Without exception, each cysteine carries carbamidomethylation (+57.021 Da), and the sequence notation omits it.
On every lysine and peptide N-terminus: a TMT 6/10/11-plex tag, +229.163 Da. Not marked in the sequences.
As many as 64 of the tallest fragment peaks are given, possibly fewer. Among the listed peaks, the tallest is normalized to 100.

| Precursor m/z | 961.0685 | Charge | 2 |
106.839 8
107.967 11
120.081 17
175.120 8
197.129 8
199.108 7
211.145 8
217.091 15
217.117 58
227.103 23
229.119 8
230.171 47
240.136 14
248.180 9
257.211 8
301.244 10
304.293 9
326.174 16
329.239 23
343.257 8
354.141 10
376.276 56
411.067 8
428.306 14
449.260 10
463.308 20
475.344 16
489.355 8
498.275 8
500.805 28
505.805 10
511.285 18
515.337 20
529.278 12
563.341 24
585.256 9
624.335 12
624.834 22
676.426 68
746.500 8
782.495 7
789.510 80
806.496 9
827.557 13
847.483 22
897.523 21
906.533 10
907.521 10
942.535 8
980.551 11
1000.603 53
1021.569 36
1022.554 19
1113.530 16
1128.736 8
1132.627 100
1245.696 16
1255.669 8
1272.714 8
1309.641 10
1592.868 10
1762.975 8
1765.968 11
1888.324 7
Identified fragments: {"y1 +K": 376.276, "y2 +S": 463.308, "y5 +GLL": 746.500, "y6 +C": 906.533, "y8 +PE": 1132.627, "b1 +V": 329.239, "b3 +SF": 563.341, "b4 +L": 676.426, "b5 +I": 789.510, "a1": 301.244, "immonium F": 120.081, "intact tag": 230.171}
Peptide: VSFLIPECGLLSK (secure, 99%)
Modifications: only the fixed ones | Elemental formula: C83[13C]8H151N17[15N]2O23S | Error: +3.4 ppm | Share of listed intensity explained: 39% | Bonds covered: 8 of 12 | Residues the ladder does not order: S2-F3, P6-E7, G9-L11

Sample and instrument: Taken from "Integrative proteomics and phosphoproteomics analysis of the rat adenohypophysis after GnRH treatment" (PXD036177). Origin (species): Rattus norvegicus. Protease for the digest: trypsin. Precursors were fragmented using HCD; instrument: Q Exactive HF.